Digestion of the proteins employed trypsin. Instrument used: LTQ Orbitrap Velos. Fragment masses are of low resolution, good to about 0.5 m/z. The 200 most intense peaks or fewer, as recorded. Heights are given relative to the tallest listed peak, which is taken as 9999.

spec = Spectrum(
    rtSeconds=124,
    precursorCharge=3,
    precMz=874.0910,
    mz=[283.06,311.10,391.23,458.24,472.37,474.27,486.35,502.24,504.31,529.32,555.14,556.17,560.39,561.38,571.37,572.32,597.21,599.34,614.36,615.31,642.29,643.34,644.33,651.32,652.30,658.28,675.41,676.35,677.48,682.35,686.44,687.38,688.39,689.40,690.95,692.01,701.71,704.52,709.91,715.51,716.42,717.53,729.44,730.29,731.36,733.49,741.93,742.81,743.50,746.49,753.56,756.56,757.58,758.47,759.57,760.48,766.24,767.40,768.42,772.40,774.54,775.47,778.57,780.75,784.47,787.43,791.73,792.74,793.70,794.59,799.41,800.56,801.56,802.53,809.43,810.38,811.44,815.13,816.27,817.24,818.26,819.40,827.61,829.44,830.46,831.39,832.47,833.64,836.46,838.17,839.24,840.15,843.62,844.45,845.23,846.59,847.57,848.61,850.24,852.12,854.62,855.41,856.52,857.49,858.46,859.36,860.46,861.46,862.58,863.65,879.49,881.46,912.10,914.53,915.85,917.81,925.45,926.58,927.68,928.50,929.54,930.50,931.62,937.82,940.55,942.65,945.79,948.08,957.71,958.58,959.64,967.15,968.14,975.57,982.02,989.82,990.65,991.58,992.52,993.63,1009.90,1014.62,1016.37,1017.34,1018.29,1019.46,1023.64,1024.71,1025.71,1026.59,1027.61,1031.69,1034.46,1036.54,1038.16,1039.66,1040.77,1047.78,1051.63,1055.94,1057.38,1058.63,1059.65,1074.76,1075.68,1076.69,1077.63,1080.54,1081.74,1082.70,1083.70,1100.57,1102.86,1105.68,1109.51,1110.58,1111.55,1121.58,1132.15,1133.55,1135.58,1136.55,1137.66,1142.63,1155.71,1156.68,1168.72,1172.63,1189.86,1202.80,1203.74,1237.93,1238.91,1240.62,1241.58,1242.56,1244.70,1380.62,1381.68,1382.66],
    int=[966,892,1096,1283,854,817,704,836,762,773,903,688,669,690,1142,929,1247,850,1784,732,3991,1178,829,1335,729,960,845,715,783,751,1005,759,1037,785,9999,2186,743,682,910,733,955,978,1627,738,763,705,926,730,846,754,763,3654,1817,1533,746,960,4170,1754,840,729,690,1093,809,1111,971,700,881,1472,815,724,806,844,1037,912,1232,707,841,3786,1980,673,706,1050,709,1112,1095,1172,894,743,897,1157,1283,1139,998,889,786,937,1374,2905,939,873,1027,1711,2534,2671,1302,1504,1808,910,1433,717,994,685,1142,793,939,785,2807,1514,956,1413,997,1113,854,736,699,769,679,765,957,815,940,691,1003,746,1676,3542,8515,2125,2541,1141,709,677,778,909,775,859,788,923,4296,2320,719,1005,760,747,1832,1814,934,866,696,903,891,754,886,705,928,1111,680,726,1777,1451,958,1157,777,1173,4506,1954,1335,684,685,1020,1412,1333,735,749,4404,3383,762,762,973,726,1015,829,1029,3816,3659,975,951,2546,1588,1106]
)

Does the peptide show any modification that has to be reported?
Yes. To be listed: oxidation on M18.

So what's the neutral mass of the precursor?
2619.251 Da, found by subtracting 1.00728 from the m/z and multiplying the difference by 3.

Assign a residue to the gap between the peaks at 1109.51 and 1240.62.
The step is 131.11; methionine (M) has residue mass 131.04 and matches it.

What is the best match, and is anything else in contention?
1. FYFIAPDALAMPQYILDM[+15.9949]LDEK (confident)

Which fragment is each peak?
ion	m/z
y3	391.23
y4	504.31
y5	651.32
y6	766.24
y8	992.52
y11	1380.62
y11++	690.95
y12++	756.56
y14++	848.61
y17++	989.82
y18++	1025.71
y20++	1155.71
b2	311.10
b3	458.24
b5	642.29
b8	925.45
b10	1109.51
b11	1240.62
b14++	815.13
b5 isotope	643.34
y5 isotope	652.30
y6 isotope	767.40
b8 isotope	926.58
y8 isotope	993.63
b10 isotope	1110.58
b11 isotope	1241.58
y11 isotope	1381.68

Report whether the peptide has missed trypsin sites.
No missed cleavages.

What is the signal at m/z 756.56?
The annotation at m/z 756.56 is y12++, which stands for the last 12 residues (MPQYILDMLDEK), charge 2+.

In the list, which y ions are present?
y3, y4, y5, y6, y8, y11, y12, y14, y17, y18 and y20.